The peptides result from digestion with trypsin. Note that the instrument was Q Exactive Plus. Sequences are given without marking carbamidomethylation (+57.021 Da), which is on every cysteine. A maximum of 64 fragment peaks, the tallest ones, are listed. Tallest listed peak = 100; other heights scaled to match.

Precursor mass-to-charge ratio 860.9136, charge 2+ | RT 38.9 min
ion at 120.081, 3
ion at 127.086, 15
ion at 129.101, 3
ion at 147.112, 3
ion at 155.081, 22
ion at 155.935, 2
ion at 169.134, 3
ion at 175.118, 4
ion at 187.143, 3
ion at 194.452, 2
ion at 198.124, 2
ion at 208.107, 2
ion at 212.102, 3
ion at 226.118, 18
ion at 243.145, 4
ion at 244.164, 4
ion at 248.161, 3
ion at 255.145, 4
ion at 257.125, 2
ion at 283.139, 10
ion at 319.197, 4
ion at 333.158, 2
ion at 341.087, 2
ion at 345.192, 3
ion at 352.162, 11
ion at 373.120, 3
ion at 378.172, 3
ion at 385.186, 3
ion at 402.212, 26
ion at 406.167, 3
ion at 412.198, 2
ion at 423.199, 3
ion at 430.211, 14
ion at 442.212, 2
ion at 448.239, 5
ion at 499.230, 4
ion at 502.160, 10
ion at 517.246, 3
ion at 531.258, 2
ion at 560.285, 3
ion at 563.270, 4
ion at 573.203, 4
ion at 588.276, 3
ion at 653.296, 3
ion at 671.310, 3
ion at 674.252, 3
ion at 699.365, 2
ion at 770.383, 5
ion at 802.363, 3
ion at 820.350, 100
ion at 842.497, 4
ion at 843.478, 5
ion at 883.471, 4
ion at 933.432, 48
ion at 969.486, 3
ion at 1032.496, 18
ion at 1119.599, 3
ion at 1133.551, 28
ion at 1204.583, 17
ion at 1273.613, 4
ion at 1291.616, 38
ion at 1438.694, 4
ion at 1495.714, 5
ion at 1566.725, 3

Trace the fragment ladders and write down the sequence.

The precursor sits at m/z 860.9136 with charge 2+, so the neutral mass is 1719.813 Da.

y series read C-terminus first; origin at water plus a proton (19.018):
y1 147.112: +128.094 = K
y2 248.161: +101.049 = T
y3 319.197: +71.036 = A
y4 448.239: +129.042 = E
y5 563.270: +115.031 = D
y7 820.350: +257.080 = a gap that may be C(+57.02) + P (this step gives no order)
y8 933.432: +113.082 = L/I
y9 1032.496: +99.064 = V
y10 1133.551: +101.055 = T
y11 1204.583: +71.032 = A
y12 1291.616: +87.033 = S
y13 1438.694: +147.078 = F
y14 1495.714: +57.020 = G
Subtracting the last y ion from MH+: 225.11 = a gap that may be P + Q (this step gives no order)

The b ladder begins at 1.007 (a proton) and is read from the N-terminus:
b2 155.081: +154.074 = a gap that may be G + P (this step gives no order)
b3 226.118: +71.037 = A
b4 283.139: +57.021 = G
b5 430.211: +147.072 = F
b6 517.246: +87.035 = S
b7 588.276: +71.030 = A

Combined: [154.074 Da]AGFSATVL[257.080 Da]DEATK. These steps give only the mass of each gap. Read L as L or I.

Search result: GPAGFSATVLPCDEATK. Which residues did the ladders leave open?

The gap of 154.074 is GP, calculated 154.074.
The gap of 257.080 is PC(+57.02), calculated 257.083.
Total: 1719.814 Da calculated, 1719.813 Da from the precursor.

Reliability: high, 99%
Fragment matches:
y7 820.350
y8 933.432
y12 1291.616
y10 1133.551
a5 402.212
b2 155.081
y9 1032.496
b3 226.118
y11 1204.583
a2 127.086
b5 430.211
int(PCDE) 502.160
b4 283.139
y4 448.239
y14 1495.714
b9-H2O 770.383
b10-H2O 883.471
y13 1438.694
a4 255.145
b6-H2O 499.230
y3 319.197
y5 563.270
b7 588.276
y1-H2O 129.101
y1 147.112
y15 1566.725
F immonium 120.081
y2 248.161
b6 517.246
int(PCD) 373.120
b8-H2O 671.310
a7 560.285
a3 198.124
b3-H2O 208.107
b5-H2O 412.198
int(PAGFSA) 531.258